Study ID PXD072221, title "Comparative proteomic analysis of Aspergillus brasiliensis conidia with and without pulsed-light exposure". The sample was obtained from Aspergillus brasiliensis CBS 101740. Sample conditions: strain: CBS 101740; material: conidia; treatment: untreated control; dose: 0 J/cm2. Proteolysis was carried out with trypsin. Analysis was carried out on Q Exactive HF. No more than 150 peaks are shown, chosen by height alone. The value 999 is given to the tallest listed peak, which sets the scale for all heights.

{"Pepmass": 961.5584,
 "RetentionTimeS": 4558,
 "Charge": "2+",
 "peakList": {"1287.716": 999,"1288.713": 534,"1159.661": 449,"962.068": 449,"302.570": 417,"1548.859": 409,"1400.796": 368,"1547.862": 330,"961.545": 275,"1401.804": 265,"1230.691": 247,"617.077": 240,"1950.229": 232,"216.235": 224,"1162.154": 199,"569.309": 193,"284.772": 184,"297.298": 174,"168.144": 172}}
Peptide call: KFVFLGAGSIGTTEILLR
Estimated confidence: 90%
Mods: none
Calculated mass: 1921.1037 Da
Mass error: -0.7 ppm
Explained intensity: 61%
Order not fixed by the main ion series: K1-V3, G8-R18
Peaks accounted for:
1287.72 y13
1288.71 y13 M+1
1159.66 y11
1548.86 y15 M+1
1400.80 y14
1547.86 y15
961.55 p++
1401.80 y14 M+1
1230.69 y12